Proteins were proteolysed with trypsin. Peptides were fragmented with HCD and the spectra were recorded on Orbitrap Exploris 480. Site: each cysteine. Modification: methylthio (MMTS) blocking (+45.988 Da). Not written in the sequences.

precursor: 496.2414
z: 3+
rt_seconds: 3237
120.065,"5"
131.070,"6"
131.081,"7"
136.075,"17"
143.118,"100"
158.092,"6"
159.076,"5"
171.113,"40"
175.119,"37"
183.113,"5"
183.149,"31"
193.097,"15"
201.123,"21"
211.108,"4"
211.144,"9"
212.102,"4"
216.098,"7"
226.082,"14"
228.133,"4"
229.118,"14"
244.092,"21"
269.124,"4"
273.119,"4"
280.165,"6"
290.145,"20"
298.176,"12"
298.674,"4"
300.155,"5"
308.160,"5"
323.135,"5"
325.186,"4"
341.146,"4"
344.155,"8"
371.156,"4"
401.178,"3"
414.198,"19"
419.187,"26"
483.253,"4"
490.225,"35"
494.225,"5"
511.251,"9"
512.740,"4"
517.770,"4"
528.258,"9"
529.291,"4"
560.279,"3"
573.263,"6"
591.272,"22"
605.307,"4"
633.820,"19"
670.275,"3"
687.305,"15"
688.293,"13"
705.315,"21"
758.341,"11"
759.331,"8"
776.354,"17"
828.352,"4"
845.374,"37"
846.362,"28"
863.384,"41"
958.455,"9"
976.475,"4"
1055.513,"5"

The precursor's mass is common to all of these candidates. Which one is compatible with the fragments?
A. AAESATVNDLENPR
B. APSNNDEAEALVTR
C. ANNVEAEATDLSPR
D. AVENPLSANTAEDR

D, which is AVENPLSANTAEDR.

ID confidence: 99%
Fragment assignments:
143.118  a2
863.384  y8
171.113  b2
175.119  y1
845.374  y8-H2O
490.225  y4
183.149  internal PL-CO
846.362  y8-NH3
419.187  y3
591.272  y5
201.123  internal LS
244.092  internal EN
705.315  y6
290.145  y2
414.198  b4
776.354  y7
687.305  y6-H2O
229.118  internal VE
226.082  internal EN-H2O
688.293  y6-NH3
298.176  internal PLS
758.341  y7-H2O
958.455  y9-H2O
211.144  internal PL
511.251  b5
528.258  y10-H2O^2+
344.155  y6-H2O^2+
759.331  y7-NH3
216.098  internal NT
131.081  internal SA-CO
280.165  internal PLS-H2O
158.092  y1-NH3
573.263  y5-H2O
494.225  b5-NH3
300.155  b3
323.135  internal ENP-H2O
1055.513  y10-H2O
159.076  internal SA
183.113  internal LS-H2O
483.253  a5
976.475  y9
211.108  internal VE-H2O
273.119  y2-NH3
325.186  internal NPL
212.102  internal NP
341.146  internal ENP
401.178  y3-H2O